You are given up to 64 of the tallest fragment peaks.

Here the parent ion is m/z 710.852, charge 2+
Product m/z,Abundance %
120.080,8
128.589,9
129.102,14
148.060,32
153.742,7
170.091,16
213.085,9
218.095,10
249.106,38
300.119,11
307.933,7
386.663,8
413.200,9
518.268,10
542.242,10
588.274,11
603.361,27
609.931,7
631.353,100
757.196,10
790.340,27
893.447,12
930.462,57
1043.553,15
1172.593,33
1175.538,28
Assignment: RDFVIPSDIETE
P(correct): 99%
Modifications: none
Elemental formula: C62H97N15O23
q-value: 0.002
Neutral mass: 1419.689 Da
Stretches of unproven order: R1-V4, P6-D8
Peak assignments: 148.060 -> y1 | 249.106 -> y2 | 790.340 -> y7 | 518.268 -> b4 | 631.353 -> b5 | 930.462 -> b8 | 1043.553 -> b9 | 1172.593 -> b10 | 603.361 -> a5 | 300.119 -> int PSD | 413.200 -> int IPSD | 542.242 -> int PSDIE | 120.080 -> imm. F

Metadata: The sample: organism: Tityus metuendus; material: crude soluble venom; extract: multi-enzymatic limited digestion (trypsin, Glu-C, chymotrypsin); method: nanoLC-MS/MS, Q Exactive Plus, positive mode, DDA Top12. Which fragmentation method? HCD.